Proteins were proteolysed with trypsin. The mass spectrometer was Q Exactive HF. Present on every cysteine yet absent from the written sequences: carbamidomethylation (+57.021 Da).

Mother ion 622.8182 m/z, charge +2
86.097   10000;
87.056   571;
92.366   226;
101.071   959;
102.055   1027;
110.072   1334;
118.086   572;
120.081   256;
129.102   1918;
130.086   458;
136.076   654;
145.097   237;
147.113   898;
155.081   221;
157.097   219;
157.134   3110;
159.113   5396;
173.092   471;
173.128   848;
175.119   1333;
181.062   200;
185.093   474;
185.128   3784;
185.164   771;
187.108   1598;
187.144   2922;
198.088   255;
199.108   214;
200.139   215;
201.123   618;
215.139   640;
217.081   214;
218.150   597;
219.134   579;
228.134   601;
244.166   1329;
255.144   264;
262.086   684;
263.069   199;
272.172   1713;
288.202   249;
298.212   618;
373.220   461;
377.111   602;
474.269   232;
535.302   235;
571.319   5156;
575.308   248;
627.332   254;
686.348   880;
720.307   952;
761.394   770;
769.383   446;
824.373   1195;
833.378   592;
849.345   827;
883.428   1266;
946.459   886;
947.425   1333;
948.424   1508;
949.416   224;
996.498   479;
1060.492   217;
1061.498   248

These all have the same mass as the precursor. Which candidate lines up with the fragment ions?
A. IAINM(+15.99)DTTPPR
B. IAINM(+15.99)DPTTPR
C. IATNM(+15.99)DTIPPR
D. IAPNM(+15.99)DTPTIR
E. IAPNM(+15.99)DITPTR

Option B. For the b and y ions, the match counts are 9 for A, 11 for B, 4 for C, 4 for D and 5 for E.

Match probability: 99%
Assignments: 86.097 = imm. L/I, 571.319 = y5, 185.128 = b2, 157.134 = a2, 272.172 = y2, 948.424 = y8+i, 175.119 = y1, 947.425 = y8, 883.428 = y8-CH4SO, 686.348 = y6, 262.086 = internal NM(+15.99), 298.212 = b3, 377.111 = internal NM(+15.99)D, 228.134 = internal IN, 833.378 = y7, 87.056 = imm. N, 373.220 = y3, 769.383 = y7-CH4SO, 255.144 = y2-NH3, 1061.498 = y9+i, 474.269 = y4, 1060.492 = y9, 200.139 = internal IN-CO, 199.108 = internal PT, 263.069 = internal M(+15.99)D